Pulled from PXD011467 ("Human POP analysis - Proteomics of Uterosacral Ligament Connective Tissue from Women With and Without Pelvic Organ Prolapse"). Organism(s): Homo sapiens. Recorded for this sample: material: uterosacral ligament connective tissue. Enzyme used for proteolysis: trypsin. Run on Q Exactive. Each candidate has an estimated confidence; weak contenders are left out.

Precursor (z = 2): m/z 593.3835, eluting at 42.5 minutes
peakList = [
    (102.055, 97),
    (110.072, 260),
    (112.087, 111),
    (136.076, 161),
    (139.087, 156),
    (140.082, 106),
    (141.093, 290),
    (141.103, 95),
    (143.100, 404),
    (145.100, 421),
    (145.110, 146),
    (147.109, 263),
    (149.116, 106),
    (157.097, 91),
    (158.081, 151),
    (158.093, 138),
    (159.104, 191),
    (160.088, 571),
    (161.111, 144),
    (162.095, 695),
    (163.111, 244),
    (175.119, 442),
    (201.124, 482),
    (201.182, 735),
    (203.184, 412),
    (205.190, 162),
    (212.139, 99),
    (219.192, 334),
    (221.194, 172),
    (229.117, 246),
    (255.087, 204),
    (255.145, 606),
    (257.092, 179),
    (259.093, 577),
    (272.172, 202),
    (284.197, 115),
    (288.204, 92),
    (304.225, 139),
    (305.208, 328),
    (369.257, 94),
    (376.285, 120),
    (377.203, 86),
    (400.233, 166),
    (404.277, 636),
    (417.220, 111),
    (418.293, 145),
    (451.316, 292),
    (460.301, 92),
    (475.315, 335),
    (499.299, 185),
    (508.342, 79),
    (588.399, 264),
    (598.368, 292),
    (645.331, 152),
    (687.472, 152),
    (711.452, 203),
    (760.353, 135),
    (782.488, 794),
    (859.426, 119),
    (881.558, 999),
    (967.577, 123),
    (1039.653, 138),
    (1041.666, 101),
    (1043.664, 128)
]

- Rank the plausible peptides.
  (itraq8)-VAIVVGAPR (prob. 0.99)

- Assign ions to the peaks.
  112.09 [immonium R-NH3] | 158.09 [y1-NH3+] | 175.12 [y1+] | 255.15 [y2-NH3+] | 272.17 [y2+] | 284.20 [int. AIV] | 376.29 [a1+] | 400.23 [y4+] | 404.28 [b1+] | 475.32 [b2+] | 499.30 [y5+] | 588.40 [b3+] | 598.37 [y6+] | 687.47 [b4+] | 711.45 [y7+] | 782.49 [y8+]

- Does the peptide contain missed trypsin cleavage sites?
  No site was missed.

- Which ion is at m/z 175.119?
  The ion at m/z 175.119 is y1+, corresponding to the last residue (R), charge 1+.